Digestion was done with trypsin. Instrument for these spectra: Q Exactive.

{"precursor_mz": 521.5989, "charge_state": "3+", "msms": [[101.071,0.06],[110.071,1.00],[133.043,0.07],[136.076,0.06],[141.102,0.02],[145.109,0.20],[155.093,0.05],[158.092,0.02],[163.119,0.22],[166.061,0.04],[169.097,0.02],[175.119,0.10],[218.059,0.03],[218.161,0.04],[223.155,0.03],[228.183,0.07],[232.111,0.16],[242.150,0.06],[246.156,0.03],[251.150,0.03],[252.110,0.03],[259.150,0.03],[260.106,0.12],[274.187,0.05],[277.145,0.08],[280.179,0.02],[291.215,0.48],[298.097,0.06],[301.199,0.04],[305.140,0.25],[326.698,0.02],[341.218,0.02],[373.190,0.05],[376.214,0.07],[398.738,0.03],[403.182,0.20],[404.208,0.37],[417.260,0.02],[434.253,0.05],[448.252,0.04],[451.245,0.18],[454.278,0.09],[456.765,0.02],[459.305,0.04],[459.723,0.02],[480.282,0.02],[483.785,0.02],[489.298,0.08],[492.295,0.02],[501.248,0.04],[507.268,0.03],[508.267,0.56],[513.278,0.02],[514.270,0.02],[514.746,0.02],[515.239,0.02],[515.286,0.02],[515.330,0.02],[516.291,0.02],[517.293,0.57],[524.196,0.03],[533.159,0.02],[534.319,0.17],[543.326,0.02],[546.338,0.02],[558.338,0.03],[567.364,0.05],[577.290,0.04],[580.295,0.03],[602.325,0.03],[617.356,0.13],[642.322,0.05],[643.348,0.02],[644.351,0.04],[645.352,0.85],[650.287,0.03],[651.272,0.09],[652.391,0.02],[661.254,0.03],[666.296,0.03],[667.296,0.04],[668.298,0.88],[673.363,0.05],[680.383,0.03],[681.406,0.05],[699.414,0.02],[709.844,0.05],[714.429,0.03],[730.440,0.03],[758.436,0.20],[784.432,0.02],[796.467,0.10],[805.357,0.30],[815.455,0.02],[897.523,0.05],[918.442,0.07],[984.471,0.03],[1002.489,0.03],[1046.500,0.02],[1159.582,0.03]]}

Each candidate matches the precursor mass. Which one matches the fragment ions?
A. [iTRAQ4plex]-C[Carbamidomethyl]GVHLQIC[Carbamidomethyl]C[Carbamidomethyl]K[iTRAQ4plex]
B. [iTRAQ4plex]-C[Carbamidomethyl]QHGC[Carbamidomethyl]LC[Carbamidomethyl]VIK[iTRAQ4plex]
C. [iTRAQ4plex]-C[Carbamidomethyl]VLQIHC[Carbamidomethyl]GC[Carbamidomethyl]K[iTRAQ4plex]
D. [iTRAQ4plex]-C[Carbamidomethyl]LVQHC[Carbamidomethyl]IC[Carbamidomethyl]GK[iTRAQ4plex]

(C)
Matching b and y ions: 3 for A, 2 for B, 17 for C and 8 for D.

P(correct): 99%
Identified fragments: Q immonium 101.071, H immonium 110.071, C(cam) immonium 133.043, cleaved tag 145.109, C[Carbamidomethyl]G internal 218.059, IH-CO internal 223.155, LQ internal 242.150, IH internal 251.150, y1-NH3 274.187, a1 277.145, y1 291.215, HC[Carbamidomethyl] internal 298.097, b1 305.140, VLQ internal 341.218, a2 376.214, y5++ 403.182, b2 404.208, b6++ 448.252, y2 451.245, y6++ 459.723, a3 489.298, LQIH internal 492.295, y3 508.267, y7-NH3++ 515.239, b3 517.293, y8++ 580.295, a4 617.356, b4 645.352, y4-H2O 650.287, y4-NH3 651.272, y4 668.298, a5 730.440, b5 758.436, y5 805.357, y6 918.442, y7 1046.500, y8 1159.582